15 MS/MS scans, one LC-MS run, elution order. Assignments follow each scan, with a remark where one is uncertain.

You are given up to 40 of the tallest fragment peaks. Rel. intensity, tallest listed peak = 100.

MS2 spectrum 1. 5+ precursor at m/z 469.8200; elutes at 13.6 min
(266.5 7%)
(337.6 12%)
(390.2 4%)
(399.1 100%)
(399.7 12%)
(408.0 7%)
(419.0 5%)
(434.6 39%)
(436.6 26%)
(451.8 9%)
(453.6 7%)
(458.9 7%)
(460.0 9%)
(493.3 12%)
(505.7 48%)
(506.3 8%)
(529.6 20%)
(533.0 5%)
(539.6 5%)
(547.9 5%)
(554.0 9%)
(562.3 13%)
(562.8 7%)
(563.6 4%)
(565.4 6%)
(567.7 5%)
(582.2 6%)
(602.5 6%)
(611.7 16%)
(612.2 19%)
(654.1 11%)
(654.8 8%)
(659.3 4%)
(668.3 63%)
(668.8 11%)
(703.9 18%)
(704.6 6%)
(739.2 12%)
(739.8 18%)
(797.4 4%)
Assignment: VMEHVDDHDSGIAAAPEHASTR (prob. 0.85)
Elemental formula: C96H149N31O36S
Calculated mass: 2344.0502 Da
Fragment ions: y7(2+) (399.1) | b12(2+) (668.3) | y10(2+) (505.7) | y8(2+) or y4 (434.6) | b11(2+) (612.2) | b13(2+) (703.9) | b14(2+) (739.8) | y11(2+) (562.3) | b14(3+) (493.3) | y7 (797.4)

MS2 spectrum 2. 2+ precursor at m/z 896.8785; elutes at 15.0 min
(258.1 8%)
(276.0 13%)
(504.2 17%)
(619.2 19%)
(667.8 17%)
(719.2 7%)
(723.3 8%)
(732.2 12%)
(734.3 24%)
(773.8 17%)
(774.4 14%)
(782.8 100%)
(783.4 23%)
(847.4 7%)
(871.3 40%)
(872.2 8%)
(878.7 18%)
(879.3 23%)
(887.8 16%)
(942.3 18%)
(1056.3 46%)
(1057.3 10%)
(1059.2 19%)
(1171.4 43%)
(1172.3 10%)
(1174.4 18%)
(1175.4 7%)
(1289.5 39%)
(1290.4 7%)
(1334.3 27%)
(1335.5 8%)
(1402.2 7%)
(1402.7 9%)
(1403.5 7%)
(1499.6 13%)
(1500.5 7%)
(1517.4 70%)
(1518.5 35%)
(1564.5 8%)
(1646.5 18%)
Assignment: VETEYDNAHDDLDEK (prob. 0.99)
Elemental formula: C74H109N19O33
Calculated mass: 1791.7435 Da
Cleavage: one end was not made by the enzyme
Fragment ions: y13(2+) (782.8) | b13 (1517.4) | y9 (1056.3) | y10 (1171.4) | y7 (871.3) | b11 (1289.5) | b13 13C (1518.5) | y11 (1334.3) | y6 (734.3) | b9 (1059.2) | y5 (619.2) | b10 (1174.4) | b14 (1646.5) | y8 (942.3) | y11(2+) (667.8) | y13-H2O(2+) (773.8) | y4 (504.2) | p-H2O(2+) (887.8) | b13-H2O (1499.6) | y2 (276.0) | y12(2+) (732.2) | y9 13C (1057.3) | y10 13C (1172.3) | y7 13C (872.2) | y13 (1564.5) | y12-H2O(2+) (723.3) | y14(2+) (847.4) | b10 13C (1175.4) | b11 13C (1290.4) | b6-H2O (719.2)

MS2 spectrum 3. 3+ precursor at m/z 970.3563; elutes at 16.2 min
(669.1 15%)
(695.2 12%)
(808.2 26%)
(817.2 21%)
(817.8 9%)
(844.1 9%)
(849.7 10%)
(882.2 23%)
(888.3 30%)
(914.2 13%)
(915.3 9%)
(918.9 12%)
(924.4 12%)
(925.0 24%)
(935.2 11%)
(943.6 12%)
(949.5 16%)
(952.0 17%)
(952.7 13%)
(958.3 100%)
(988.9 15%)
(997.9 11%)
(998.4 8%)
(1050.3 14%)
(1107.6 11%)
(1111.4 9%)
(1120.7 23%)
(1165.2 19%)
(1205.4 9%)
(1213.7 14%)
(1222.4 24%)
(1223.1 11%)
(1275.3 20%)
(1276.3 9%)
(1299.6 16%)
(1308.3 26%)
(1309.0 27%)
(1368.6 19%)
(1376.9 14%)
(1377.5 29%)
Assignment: MDDHGLSGTPTYPEDHDDDDDDGDHH at M+1 (prob. 0.99)
Elemental formula: C116H158N34O53S
Calculated mass: 2907.0434 Da
Fragment ions: y24(3+) (888.3) | b24(2+) (1308.3) | y8 (925.0) | b22(2+) (1222.4) | y20(2+) (1120.7) | y14(2+) (817.2) | b12 (1275.3) | b21(2+) (1165.2) | y16(2+) (949.5) | b6 (669.1) | b25(2+) (1376.9) | b9 (914.2) | y6 (695.2) | b17(2+) (935.2) | b20(2+) (1107.6) | y17(2+) (997.9) | y23(3+) (849.7) | y22(2+) (1205.4) | b12 13C (1276.3) | b9 13C (915.3)

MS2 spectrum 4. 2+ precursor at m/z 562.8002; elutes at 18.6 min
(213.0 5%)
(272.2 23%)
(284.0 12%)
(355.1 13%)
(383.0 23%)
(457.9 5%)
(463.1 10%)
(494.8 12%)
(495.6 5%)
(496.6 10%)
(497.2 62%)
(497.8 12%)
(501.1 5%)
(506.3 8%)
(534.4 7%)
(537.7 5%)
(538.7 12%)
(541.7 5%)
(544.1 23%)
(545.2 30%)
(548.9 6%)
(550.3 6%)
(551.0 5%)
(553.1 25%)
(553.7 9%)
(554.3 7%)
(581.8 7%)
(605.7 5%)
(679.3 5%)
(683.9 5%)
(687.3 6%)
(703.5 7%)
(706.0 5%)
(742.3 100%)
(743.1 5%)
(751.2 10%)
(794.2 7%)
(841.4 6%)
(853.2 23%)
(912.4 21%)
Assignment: VIAVPEEDPR (prob. 0.65)
Fragment ions: y6 (742.3) | b4 (383.0) | b8 (853.2) | y2 (272.2) | y8 (912.4) | a4 (355.1) | b3 (284.0) | p-H2O(2+) (553.7) | y7 (841.4) | b2 (213.0)

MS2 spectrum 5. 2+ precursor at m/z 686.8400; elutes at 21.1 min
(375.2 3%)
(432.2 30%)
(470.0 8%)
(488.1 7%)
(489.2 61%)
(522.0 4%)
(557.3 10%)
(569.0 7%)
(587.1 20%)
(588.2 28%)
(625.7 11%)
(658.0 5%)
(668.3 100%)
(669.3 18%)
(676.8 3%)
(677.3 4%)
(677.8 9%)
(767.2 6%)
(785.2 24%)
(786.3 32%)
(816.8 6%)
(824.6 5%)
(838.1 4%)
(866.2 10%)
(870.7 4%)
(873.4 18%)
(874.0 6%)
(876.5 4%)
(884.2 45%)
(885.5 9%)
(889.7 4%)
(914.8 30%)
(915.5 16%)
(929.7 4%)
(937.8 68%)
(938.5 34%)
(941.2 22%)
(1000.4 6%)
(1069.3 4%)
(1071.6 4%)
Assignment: N[+0.9840]GEADVVVVGGAER (prob. 0.99)
Elemental formula: C56H93N17O23
Calculated mass: 1371.6630 Da
Fragment ions: b7-H2O (668.3) | y5 (489.2) | b9 (884.2) | y8 (786.3) | y4 (432.2) | y6 (588.2) | b8 (785.2) | b6 (587.1) | p-H2O(2+) (677.8) | y9 (885.5) | b5-H2O (470.0) | b6-H2O (569.0) | b5 (488.1) | y10 (1000.4) | b8-H2O (767.2) | y11 (1071.6) | b12 (1069.3) | y3 (375.2)

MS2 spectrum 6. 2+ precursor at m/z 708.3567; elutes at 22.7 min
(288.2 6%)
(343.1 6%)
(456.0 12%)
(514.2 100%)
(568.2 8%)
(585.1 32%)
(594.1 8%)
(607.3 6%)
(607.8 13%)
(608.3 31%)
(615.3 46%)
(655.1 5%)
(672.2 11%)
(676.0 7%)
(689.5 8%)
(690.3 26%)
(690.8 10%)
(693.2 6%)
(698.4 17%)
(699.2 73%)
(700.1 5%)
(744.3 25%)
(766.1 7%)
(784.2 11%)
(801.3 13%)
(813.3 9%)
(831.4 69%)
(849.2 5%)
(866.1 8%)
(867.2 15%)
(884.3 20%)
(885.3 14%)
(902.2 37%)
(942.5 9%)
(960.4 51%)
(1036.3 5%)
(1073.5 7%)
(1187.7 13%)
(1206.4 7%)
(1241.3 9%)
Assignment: VENLESETPELR (prob. 0.99)
Elemental formula: C59H98N16O24
Calculated mass: 1414.6940 Da
Cleavage: one end was not made by the enzyme
Fragment ions: y4 (514.2) | p-H2O(2+) (699.2) | y7 (831.4) | y8 (960.4) | y5 (615.3) | b8 (902.2) | b5 (585.1) | y6 (744.3) | b8-H2O (884.3) | b7 (801.3) | y10 (1187.7) | b4 (456.0) | b6 (672.2) | y7-H2O (813.3) | y8-H2O (942.5) | y10(2+) (594.1) | b5-NH3 (568.2) | y9 (1073.5) | y2 (288.2) | b3 (343.1) | b6-NH3 (655.1)

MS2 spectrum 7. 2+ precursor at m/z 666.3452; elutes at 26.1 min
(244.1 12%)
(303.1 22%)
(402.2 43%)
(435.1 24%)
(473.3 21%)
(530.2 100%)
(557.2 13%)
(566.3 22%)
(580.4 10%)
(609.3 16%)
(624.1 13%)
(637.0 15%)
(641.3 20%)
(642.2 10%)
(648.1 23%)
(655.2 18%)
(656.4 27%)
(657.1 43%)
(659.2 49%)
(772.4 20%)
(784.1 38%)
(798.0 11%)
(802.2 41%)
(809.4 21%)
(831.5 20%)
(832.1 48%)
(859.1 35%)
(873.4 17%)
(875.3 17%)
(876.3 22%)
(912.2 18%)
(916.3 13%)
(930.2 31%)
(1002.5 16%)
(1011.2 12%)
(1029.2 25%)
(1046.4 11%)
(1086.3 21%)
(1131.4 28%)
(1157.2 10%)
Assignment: TVEETLEGAVQR (prob. 0.99)
Elemental formula: C55H94N16O22
Calculated mass: 1330.6729 Da
Cleavage: one end was not made by the enzyme
Fragment ions: y5 (530.2) | y6 (659.2) | p-H2O(2+) (657.1) | y3 (402.2) | b7 (802.2) | b7-H2O (784.1) | b8 (859.1) | b9 (930.2) | y10 (1131.4) | b10 (1029.2) | y10(2+) (566.3) | y2 (303.1) | y4 (473.3) | y7 (772.4) | b6-H2O (655.2) | b9-H2O (912.2) | y8 (873.4) | y9 (1002.5)

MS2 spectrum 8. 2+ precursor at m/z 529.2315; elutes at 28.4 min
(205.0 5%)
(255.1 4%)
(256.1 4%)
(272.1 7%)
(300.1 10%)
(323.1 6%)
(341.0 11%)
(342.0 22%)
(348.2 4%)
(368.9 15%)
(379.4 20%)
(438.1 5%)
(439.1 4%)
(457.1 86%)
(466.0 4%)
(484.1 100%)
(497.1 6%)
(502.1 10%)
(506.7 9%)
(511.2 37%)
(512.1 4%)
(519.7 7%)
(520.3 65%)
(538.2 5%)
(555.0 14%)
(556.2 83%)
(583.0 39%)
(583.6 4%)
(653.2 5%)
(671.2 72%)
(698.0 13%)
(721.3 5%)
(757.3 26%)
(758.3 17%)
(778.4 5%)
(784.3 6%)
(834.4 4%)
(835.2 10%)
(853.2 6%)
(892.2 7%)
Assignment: EGSLDVDHW (prob. 0.99)
Elemental formula: C46H64N12O17
Calculated mass: 1056.4512 Da
Cleavage: one end was not made by the enzyme
Fragment ions: b5-H2O (484.1) | y3 (457.1) | y4 (556.2) | y5 (671.2) | p-H2O(2+) (520.3) | y2 (342.0) | b4-H2O (368.9) | b5 (502.1) | b8-H2O (835.2) | y6 (784.3) | y4-H2O (538.2) | y1 (205.0) | y5-H2O (653.2)

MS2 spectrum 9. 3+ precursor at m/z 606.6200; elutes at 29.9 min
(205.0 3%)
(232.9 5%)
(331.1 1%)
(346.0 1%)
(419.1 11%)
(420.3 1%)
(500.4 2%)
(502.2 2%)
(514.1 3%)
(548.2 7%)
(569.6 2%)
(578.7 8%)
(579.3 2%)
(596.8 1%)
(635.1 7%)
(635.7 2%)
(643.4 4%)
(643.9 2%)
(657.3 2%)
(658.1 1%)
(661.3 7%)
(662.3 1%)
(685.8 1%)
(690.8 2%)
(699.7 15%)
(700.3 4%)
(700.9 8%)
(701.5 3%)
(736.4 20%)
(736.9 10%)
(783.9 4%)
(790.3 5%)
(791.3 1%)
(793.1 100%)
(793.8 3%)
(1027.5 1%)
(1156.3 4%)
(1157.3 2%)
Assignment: TMLADSGHDVEIEPFR at M+1 (prob. 0.90)
Elemental formula: C78H121N21O27S
Calculated mass: 1815.8461 Da
Fragment ions: y14(2+) (793.1) | y13(2+) (736.4) | b13(2+) (699.7) | y3 (419.1) | b11(2+) (578.7) | b12(2+) (635.1) | y4 (548.2) | y5 (661.3) | y6 (790.3) | b2 (232.9) | y14-H2O(2+) (783.9) | b11 (1156.3) | a2 (205.0) | b11 13C (1157.3) | b13-H2O(2+) (690.8) | b10 (1027.5) | y5 13C (662.3) | y6 13C (791.3)

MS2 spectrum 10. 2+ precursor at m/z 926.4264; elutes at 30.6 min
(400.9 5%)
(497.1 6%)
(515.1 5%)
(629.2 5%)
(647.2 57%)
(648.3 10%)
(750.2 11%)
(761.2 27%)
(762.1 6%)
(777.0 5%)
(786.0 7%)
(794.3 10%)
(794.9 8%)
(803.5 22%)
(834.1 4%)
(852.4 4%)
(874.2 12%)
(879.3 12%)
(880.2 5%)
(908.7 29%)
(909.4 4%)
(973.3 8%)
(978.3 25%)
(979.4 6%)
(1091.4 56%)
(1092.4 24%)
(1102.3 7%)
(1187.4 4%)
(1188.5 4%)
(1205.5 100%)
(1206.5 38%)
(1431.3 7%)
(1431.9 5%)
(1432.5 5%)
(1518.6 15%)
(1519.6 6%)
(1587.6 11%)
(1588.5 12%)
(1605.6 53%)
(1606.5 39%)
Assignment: TPDGHEIEVLNPESSPM (prob. 0.99)
Elemental formula: C78H122N20O30S
Calculated mass: 1850.8356 Da
Cleavage: one end was not made by the enzyme
Fragment ions: b11 (1205.5) | y6 (647.2) | b10 (1091.4) | b15 (1605.6) | b15 13C (1606.5) | b11 13C (1206.5) | y7 (761.2) | b9 (978.3) | b10 13C (1092.4) | b15(2+) (803.5) | b14 (1518.6) | b8 (879.3) | y8 (874.2) | b15-H2O (1587.6) | b7 (750.2) | b15-H2O(2+) (794.3) | y6 13C (648.3) | y9 (973.3) | y10 (1102.3) | b13 (1431.3) | y7 13C (762.1) | b9 13C (979.4) | b14 13C (1519.6) | b8 13C (880.2) | y6-H2O (629.2) | b11-NH3 (1188.5) | b11-H2O (1187.4)

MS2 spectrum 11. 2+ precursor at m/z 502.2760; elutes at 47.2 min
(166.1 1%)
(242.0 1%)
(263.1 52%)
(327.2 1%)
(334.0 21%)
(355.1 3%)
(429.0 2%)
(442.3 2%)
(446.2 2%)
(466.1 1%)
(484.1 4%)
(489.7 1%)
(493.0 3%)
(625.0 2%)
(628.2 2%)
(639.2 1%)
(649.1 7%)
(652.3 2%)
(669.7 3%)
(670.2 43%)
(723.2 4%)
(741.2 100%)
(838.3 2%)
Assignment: ALGISDLAPF (prob. 0.99)
Elemental formula: C47H74N10O14
Calculated mass: 1002.5386 Da
Cleavage: one end was not made by the enzyme
Fragment ions: b8 (741.2) | y2 (263.1) | b7 (670.2) | y3 (334.0) | y6 (649.1) | b8-H2O (723.2) | p-H2O(2+) (493.0) | b4 (355.1) | b5 (442.3) | b9 (838.3)

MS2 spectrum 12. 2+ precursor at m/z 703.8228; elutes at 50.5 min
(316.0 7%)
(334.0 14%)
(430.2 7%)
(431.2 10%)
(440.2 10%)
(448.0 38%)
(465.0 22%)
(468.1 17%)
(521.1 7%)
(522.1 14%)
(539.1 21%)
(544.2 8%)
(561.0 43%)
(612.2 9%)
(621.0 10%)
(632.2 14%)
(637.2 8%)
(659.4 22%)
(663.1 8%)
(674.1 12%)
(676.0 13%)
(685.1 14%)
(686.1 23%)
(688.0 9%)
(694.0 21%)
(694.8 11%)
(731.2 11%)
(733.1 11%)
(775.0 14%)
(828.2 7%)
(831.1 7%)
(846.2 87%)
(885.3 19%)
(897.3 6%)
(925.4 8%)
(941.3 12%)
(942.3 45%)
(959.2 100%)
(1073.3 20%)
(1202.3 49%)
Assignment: WDYGPGGILNEW (prob. 0.99)
Elemental formula: C67H87N15O19
Calculated mass: 1405.6303 Da
Cleavage: one end was not made by the enzyme
Fragment ions: b9 (959.2) | b8 (846.2) | b11 (1202.3) | y9 (942.3) | y4 (561.0) | y3 (448.0) | b3 (465.0) | b10 (1073.3) | y8 (885.3) | b4 (522.1) | y2 (334.0) | b6 (676.0) | b9-H2O (941.3) | y5 (674.1) | b7 (733.1) | y6 (731.2) | y9-NH3 (925.4) | y2-H2O (316.0) | y3-H2O (430.2) | b8-H2O (828.2)

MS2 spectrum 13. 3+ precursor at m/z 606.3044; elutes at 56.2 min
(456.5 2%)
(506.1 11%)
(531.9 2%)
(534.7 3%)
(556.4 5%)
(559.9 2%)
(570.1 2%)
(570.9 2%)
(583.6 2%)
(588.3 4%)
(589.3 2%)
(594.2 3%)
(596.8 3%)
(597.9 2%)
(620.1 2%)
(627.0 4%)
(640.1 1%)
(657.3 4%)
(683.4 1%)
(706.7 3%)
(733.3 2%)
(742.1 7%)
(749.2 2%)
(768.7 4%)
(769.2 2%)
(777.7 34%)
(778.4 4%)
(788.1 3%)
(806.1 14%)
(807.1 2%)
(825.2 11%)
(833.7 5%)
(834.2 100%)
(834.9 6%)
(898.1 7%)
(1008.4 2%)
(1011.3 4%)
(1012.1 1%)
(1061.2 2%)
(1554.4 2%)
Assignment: VDLDALEAALGENTAALM (prob. 0.90)
Elemental formula: C77H129N19O29S
Calculated mass: 1815.8924 Da
Cleavage: one end was not made by the enzyme
Fragment ions: b17(2+) (834.2) | b16(2+) (777.7) | y8 (806.1) | b17-H2O(2+) (825.2) | y5 (506.1) | b15(2+) (742.1) | b9 (898.1) | b6 (627.0) | b10 (1011.3) | b16-H2O(2+) (768.7) | y8-H2O (788.1) | b11(2+) (534.7) | b14(2+) (706.7) | y7 (749.2) | y11 (1061.2) | y6 (620.1) | y8 13C (807.1)

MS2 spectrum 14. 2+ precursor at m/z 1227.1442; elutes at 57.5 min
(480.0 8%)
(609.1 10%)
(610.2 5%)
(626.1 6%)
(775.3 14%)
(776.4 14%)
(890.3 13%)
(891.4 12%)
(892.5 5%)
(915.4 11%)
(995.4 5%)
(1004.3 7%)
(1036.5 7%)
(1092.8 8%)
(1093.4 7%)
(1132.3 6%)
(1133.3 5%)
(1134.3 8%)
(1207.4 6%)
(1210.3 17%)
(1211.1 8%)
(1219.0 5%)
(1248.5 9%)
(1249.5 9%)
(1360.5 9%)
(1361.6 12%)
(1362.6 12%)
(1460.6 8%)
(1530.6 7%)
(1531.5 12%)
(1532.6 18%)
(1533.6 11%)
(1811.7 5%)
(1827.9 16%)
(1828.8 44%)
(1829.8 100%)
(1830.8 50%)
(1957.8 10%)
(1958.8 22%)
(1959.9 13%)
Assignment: QAAILEPSIAVLDEIDSGLDIDR (prob. 0.90)
Elemental formula: C106H177N27O39
Calculated mass: 2452.2697 Da
Cleavage: one end was not made by the enzyme
Fragment ions: y17 (1827.9) | y7 (775.3) | y8 (890.3) | b6-NH3 (609.1) | y12 (1360.5) | b5-NH3 (480.0) | y14 (1530.6) | b11 (1093.4) | b6 (626.1) | y10 (1132.3) | b6-NH3 13C (610.2) | y10 13C (1133.3)

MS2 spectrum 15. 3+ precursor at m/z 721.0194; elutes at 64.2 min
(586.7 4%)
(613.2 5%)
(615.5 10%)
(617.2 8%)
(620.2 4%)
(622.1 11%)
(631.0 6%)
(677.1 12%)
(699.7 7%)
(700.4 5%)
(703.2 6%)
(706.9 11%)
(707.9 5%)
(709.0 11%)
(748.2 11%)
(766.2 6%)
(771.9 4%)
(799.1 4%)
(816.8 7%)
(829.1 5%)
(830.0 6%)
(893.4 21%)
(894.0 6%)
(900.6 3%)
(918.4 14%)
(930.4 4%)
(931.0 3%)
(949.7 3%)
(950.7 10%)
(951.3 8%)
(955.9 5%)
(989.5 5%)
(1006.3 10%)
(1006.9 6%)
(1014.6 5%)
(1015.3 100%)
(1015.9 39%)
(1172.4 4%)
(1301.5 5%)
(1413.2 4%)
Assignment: DSVDTLVDDVIAGLKDEDEL (prob. 0.99)
Elemental formula: C91H149N21O39
Calculated mass: 2160.0322 Da
Cleavage: one end was not made by the enzyme
Fragment ions: b19(2+) (1015.3) | b17(2+) (893.4) | y8 (918.4) | y6 (748.2) | b12(2+) (622.1) | b18(2+) (950.7) | b19-H2O(2+) (1006.3) | b6 (631.0) | b16(2+) (829.1) | y9 (989.5) | y5 (620.2) | b11 (1172.4) | b11(2+) (586.7) | y17(2+) (930.4)

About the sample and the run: The study covers Halobacterium salinarum and Homo sapiens. Cells lysed; gas vesicles removed by flotation and ultracentrifugation (GV-depleted lysate); proteins trypsin-digested, C18 spin-column cleanup; LC-MS/MS on LTQ-Orbitrap XL, SEQUEST search. Conditions of this sample: strain: NRC-1; material: gas vesicle-depleted cell lysate; medium: complex Halobacterium medium with trace metals (CM+). Digestion enzyme: trypsin. Fragmentation = CID. MS2 resolution: low (0.5 m/z tolerance).